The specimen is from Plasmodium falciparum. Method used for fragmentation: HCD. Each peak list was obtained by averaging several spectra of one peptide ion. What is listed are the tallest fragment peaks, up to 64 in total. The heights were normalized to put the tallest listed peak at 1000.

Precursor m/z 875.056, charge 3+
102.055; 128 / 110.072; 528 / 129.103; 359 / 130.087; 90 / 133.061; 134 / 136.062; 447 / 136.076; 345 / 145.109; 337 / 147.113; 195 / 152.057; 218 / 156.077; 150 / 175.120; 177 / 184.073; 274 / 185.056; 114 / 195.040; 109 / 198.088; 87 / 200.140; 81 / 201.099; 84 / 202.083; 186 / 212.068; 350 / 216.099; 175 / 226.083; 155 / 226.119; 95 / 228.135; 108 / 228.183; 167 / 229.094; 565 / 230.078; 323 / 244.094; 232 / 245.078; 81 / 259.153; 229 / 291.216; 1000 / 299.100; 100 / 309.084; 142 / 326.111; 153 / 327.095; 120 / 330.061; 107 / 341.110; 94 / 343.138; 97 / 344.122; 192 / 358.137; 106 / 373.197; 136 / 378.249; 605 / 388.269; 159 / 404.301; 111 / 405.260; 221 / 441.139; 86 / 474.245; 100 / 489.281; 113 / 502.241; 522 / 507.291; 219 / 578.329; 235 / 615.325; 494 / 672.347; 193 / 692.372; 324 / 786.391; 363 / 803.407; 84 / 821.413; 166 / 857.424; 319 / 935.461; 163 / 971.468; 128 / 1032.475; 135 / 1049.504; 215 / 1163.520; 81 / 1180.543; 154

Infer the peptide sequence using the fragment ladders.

From precursor m/z 875.056 and charge 3+, the neutral mass comes to 2622.146 Da.

The y series is read from the C-terminus and starts from water plus a proton (19.018):
y1 291.216: +272.198 = K(+144.10)
y2 378.249: +87.033 = S
y3 507.291: +129.042 = E
y4 578.329: +71.038 = A
y5 692.372: +114.043 = N
y6 821.413: +129.041 = E
y7 935.461: +114.048 = N
y8 1049.504: +114.043 = N
y9 1180.543: +131.039 = M
From the last y ion to the intact peptide (MH+): 1442.61 = a stretch of undetermined residues

Start at 1.007 (a proton) and follow the b series from the N-terminus:
b1 259.153: +258.146 = N with the terminal +144.10
b2 373.197: +114.044 = N
b3 502.241: +129.044 = E
b4 615.325: +113.084 = L/I
b5 672.347: +57.022 = G
b6 786.391: +114.044 = N
b7 857.424: +71.033 = A
b8 971.468: +114.044 = N

Joining the ladders at b 971.468 and y 1180.543: 472.15 = a stretch of undetermined residues

Reading, N- to C-terminus: [iTRAQ4plex]-NNELGNAN[472.15]MNNENAESK[iTRAQ4plex] (unresolved stretches are given as masses). Read L as L or I.

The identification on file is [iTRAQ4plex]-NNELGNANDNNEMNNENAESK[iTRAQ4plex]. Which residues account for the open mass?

472.15 = DNNE (calculated 472.155)
The peptide's calculated mass is 2622.146 Da.

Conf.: 99%
Annotated peaks: {"immonium E": 102.055, "intact tag": 145.109, "internal-NN-CO": 201.099, "internal-ND-CO": 202.083, "internal-NE-CO": 216.099, "internal-NE-H2O": 226.083, "internal-NN": 229.094, "internal-ND": 230.078, "internal-NE": 244.094, "b1": 259.153, "y1": 291.216, "internal-NDN": 344.122, "internal-NNE": 358.137, "b2": 373.197, "y2": 378.249, "a3": 474.245, "y3-H2O": 489.281, "b3": 502.241, "y3": 507.291, "y4": 578.329, "b4": 615.325, "b5": 672.347, "y5": 692.372, "b6": 786.391, "y6-H2O": 803.407, "y6": 821.413, "b7": 857.424, "y7": 935.461, "b8": 971.468, "y8-NH3": 1032.475, "y8": 1049.504, "y9-NH3": 1163.520, "y9": 1180.543}